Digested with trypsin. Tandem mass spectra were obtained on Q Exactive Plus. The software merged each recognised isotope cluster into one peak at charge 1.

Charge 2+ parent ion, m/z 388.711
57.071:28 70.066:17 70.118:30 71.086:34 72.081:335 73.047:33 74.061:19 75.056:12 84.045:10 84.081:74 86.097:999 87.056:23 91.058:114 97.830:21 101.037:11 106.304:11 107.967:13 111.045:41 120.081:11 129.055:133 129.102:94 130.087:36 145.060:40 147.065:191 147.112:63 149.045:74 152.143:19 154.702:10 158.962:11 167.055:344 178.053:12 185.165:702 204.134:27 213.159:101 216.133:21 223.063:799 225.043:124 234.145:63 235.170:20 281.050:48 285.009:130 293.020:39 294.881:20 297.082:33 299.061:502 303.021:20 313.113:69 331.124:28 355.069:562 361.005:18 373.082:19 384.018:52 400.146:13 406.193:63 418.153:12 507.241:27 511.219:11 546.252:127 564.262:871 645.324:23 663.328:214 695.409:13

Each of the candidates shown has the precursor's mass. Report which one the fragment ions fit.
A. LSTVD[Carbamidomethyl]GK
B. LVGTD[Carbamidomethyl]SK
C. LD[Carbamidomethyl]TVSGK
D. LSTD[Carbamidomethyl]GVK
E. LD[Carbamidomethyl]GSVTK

LVGTD[Carbamidomethyl]SK, option B.

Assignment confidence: 90%
Peak labels:
m/z 72.081: imm(V)
m/z 74.061: imm(T)
m/z 84.081: imm(K-NH3)
m/z 86.097: imm(L/I)
m/z 129.102: y1-H2O
m/z 130.087: y1-NH3
m/z 147.112: y1
m/z 185.165: a2
m/z 213.159: b2
m/z 216.133: y2-H2O
m/z 234.145: y2
m/z 313.113: GTD[Carbamidomethyl]-H2O internal
m/z 331.124: GTD[Carbamidomethyl] internal
m/z 406.193: y3
m/z 418.153: GTD[Carbamidomethyl]S internal
m/z 507.241: y4
m/z 546.252: y5-H2O
m/z 564.262: y5
m/z 645.324: y6-H2O
m/z 663.328: y6